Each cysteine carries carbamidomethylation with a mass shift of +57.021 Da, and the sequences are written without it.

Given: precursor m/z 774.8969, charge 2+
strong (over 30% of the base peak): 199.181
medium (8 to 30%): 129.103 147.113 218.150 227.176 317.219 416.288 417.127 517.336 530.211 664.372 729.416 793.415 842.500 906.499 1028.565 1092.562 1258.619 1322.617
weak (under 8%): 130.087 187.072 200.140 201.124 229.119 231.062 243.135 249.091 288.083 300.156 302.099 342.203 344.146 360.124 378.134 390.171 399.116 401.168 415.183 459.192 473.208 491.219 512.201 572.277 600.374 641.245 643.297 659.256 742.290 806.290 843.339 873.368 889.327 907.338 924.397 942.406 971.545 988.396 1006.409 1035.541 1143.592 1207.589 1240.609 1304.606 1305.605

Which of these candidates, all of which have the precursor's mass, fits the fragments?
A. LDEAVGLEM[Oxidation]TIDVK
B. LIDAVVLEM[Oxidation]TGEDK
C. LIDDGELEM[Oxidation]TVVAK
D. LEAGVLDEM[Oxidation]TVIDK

Candidate C. Matches (b and y ions) = 2 for A, 5 for B, 15 for C and 2 for D.

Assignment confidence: high, 99%
Fragment annotation: 129.103 is y1-H2O, 130.087 is y1-NH3, 147.113 is y1, 187.072 is int GE, 199.181 is a2, 200.140 is y2-H2O, 201.124 is y2-NH3, 218.150 is y2, 227.176 is b2, 229.119 is int ID, 231.062 is int DD, 243.135 is int EL, 249.091 is int M[Oxidation]T, 288.083 is int DDG, 300.156 is int GEL, 302.099 is int DGE, 317.219 is y3, 342.203 is b3, 344.146 is int IDD, 360.124 is int EM[Oxidation]T-H2O, 378.134 is int EM[Oxidation]T, 390.171 is int LEM[Oxidation], 401.168 is int IDDG, 415.183 is int DGEL, 416.288 is y4, 417.127 is int DDGE, 491.219 is int LEM[Oxidation]T, 517.336 is y5, 600.374 is y6-CH4SO, 643.297 is b6, 664.372 is y6, 729.416 is y7-CH4SO, 793.415 is y7, 842.500 is y8-CH4SO, 906.499 is y8, 971.545 is y9-CH4SO, 1028.565 is y10-CH4SO, 1035.541 is y9, 1092.562 is y10, 1143.592 is y11-CH4SO, 1207.589 is y11, 1258.619 is y12-CH4SO, 1304.606 is y12-H2O, 1305.605 is y12-H2O iso1, 1322.617 is y12